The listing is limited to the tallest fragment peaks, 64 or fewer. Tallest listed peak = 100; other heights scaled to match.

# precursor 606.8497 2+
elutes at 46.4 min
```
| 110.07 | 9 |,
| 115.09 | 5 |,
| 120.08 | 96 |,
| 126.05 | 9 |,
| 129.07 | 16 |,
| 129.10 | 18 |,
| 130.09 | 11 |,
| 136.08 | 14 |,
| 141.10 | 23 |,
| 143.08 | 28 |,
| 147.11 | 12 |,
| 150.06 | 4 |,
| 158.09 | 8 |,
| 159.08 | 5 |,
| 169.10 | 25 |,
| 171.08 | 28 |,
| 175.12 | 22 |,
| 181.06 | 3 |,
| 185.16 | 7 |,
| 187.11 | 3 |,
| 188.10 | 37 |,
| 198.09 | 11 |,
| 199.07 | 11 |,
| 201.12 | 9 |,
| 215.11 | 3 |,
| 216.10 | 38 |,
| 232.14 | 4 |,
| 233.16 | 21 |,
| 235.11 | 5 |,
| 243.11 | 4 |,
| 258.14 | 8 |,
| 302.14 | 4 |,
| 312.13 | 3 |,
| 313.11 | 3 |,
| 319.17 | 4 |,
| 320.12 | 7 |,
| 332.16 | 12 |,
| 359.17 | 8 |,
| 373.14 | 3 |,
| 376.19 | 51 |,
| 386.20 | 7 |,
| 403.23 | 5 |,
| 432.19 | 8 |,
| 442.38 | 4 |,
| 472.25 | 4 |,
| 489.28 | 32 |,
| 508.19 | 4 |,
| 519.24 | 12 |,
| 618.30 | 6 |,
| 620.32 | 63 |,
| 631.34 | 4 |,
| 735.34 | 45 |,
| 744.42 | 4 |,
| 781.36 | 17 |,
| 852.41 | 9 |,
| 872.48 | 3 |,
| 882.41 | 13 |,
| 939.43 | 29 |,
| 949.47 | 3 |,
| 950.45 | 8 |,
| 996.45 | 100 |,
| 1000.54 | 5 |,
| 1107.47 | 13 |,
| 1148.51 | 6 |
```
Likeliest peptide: VIQQLVEVER (90%)
Modified residues: none; Chemical formula: C53H93N15O17; Intensity explained: 7%; Precursor neutral mass: 1211.685 Da; Stretches of unproven order: V1-I2, V6-E7, V8-E9
Identified fragments:
175.12: y1
158.09: y1-NH3
185.16: a2
386.20: y3-NH3
403.23: y3
1000.54: y8
631.34: y5
744.42: y6
872.48: y7
Likely also present: NTGGFDMIGSGR (2+, m/z 606.28): b2 216.10, y2 232.14, y3 319.17, y4 376.19, y5 489.28, y6 620.32, y7 735.34, y8 882.41, y9 939.43, y10 996.45

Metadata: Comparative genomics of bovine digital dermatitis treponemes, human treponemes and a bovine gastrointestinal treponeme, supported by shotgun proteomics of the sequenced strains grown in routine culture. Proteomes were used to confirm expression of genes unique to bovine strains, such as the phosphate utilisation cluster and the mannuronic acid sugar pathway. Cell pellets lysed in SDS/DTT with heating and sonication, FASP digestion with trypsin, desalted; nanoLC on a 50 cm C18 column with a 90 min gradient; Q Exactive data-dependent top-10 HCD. The sample: material: cell pellet. Enzyme: trypsin. Spectra from Q Exactive.